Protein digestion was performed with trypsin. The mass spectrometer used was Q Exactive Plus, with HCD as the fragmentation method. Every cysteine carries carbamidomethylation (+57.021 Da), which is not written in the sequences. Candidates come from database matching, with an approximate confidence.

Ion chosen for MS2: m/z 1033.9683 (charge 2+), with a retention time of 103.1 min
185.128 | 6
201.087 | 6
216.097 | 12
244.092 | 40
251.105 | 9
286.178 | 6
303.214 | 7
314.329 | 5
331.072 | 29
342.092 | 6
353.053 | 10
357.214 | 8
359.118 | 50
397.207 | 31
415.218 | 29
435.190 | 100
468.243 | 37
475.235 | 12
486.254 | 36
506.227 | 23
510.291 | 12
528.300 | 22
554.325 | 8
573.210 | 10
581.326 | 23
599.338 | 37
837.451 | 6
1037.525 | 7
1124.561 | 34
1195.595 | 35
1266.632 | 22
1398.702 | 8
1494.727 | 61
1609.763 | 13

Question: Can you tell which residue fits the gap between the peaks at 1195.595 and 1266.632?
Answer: The observed gap, 71.037, agrees with the residue mass of alanine (A), 71.037.

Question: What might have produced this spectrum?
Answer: NEDVDPMAASAEYELEKR - secure

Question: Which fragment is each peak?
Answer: 303.214 is y2+, 837.451 is y6+, 1037.525 is y8+, 1124.561 is y9+, 1195.595 is y10+, 1266.632 is y11+, 1494.727 is y13+, 1609.763 is y14+, 244.092 is b2+, 359.118 is b3+, 573.210 is b5+, 342.092 is b3-NH3+, 216.097 is a2+

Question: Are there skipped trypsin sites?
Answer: 1 (after K17).

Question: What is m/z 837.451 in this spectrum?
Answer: The signal at m/z 837.451 is annotated y6+: the last 6 residues (YELEKR), charge 1+.

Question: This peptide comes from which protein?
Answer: Neurabin-2 (Ppp1r9b, Q6R891), residues 471 to 488.